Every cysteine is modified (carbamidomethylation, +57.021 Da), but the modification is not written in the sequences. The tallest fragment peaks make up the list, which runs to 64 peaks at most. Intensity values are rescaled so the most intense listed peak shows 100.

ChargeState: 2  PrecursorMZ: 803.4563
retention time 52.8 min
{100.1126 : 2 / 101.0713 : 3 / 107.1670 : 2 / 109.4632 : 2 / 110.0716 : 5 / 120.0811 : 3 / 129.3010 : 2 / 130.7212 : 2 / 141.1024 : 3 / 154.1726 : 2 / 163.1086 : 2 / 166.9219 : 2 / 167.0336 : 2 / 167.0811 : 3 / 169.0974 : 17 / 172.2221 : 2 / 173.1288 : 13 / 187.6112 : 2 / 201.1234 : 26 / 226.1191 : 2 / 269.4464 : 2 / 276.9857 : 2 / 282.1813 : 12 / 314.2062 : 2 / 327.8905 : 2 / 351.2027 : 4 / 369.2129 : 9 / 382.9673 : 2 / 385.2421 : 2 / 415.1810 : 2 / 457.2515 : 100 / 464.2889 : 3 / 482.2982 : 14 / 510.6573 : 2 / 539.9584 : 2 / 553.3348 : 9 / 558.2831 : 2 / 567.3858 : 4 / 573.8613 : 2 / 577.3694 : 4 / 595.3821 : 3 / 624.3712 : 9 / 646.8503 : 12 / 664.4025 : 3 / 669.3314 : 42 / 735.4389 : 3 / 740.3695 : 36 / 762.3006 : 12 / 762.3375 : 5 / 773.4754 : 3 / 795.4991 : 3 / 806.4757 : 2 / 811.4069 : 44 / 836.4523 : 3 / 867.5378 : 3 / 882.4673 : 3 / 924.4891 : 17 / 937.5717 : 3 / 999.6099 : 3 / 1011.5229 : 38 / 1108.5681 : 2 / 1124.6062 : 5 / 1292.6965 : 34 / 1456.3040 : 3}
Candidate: SLLPALSLAAPDPGQR - confident, 99%
Formula: C71H120N20O22
Calculated mass: 1604.8886 Da
Explained intensity: 81%
Protein's organism: Homo sapiens
Interpreted peaks:
ion	m/z
y4	457.2515
y6	669.3314
y7	740.3695
y8	811.4069
y9	924.4891
y10	1011.5229
y11	1124.6062
y13	1292.6965
y13++	646.8503
b2	201.1234
b3	314.2062
b5	482.2982
b6	595.3821
b8	795.4991
b10	937.5717
b5-H2O	464.2889
b6-H2O	577.3694
b7-H2O	664.4025
a2	173.1288
a6	567.3858
PA-CO internal	141.1024
PA internal	169.0974
LPA internal	282.1813
PALS internal	369.2129
ALSL internal	385.2421
PALSLA internal	553.3348
Imm-Q	101.0713

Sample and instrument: The sample material stems from Homo sapiens. Fragmented by HCD.